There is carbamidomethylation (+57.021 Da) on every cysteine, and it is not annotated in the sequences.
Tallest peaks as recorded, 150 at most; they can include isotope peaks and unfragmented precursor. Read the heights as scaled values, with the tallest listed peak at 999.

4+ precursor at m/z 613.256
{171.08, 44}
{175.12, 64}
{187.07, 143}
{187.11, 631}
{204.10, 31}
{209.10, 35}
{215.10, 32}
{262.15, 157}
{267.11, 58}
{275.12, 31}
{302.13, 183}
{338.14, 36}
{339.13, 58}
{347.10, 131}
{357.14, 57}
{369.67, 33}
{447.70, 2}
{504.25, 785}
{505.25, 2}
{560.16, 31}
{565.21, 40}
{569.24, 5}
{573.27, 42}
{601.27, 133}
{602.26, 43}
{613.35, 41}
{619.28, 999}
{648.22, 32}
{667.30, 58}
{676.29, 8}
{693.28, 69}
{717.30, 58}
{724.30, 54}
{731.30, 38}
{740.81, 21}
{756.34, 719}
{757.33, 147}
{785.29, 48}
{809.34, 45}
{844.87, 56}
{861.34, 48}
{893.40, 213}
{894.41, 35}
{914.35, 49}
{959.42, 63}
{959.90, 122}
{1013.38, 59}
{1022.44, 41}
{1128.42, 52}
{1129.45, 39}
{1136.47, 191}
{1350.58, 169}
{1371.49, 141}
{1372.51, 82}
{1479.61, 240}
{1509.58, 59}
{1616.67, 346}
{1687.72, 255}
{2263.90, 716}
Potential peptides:
1. SVDACTEAHEVDNEHHN(+0.98)GANSR	0.98
Mods: deamidation on N17
Chemical formula: C95H144N34O41S
Monoisotopic mass: 2448.9949 Da
Share of listed intensity explained: 78%
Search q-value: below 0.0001
From protein: STI1 domain-containing protein (SMACR_01394, A0A8S8ZUE7)
Protein's organism: Sordaria macrospora
Stretches of unproven order: S1-V2, C5-E7, V11-N13, G18-N20
Assigned peaks:
175.12	y_1
262.15	y_2
504.25	y_5
619.28	y_6
756.34	y_7
893.40	y_8
1022.44	y_9
1350.58	y_12
1479.61	y_13
1616.67	y_14
1687.72	y_15
693.28	y_18^3
2263.90	y_20
187.11	b_2
302.13	b_3
601.27	y_6-18
602.26	y_6-17
369.67	y_7-18^2
731.30	y_13-18^2
1129.45	b_21-18^2
187.07	DA internal
209.10	AH internal
215.10	VD internal
267.11	HE internal
275.12	HH internal
338.14	EAH internal
347.10	DAC internal

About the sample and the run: Sample species: Sordaria macrospora. Sample details: strain: R19027 (wild type); genotype: wild type; genome: PRJNA391581; material: mycelium; time: 7 days; medium: BMM liquid medium; method: trypsin digestion, pH 8. Protease: trypsin.